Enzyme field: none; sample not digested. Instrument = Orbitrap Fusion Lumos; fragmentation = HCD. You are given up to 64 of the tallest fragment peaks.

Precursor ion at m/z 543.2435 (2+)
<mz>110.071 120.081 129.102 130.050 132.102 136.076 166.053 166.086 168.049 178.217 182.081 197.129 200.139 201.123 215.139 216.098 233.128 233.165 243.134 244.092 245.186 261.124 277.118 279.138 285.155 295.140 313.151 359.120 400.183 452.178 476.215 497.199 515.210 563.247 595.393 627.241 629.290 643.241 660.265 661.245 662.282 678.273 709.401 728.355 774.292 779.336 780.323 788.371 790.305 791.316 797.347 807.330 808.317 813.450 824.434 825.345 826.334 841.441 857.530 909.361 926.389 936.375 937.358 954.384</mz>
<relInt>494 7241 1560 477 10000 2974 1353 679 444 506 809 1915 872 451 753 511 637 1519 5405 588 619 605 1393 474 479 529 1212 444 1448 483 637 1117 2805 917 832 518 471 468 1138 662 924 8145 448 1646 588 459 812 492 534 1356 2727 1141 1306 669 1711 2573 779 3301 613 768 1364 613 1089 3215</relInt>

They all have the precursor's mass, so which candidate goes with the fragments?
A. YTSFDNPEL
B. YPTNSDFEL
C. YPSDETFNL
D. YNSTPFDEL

YPTNSDFEL (B). Matched ions (b and y): 3 for A, 7 for B, 3 for C and 4 for D.

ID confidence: 98%
Peak assignments:
imm F	120.081
y1	132.102
imm Y	136.076
internal TN	216.098
a2	233.128
y2-H2O	243.134
b2	261.124
internal FE	277.118
internal PTN-H2O	295.140
internal PTN	313.151
internal PTNS	400.183
b4	476.215
internal PTNSD	515.210
b5	563.247
b6-H2O	660.265
b6-NH3	661.245
internal PTNSDF	662.282
b6	678.273
a7	797.347
b7-H2O	807.330
b7-NH3	808.317
b7	825.345
a8	926.389
b8-H2O	936.375
b8-NH3	937.358
b8	954.384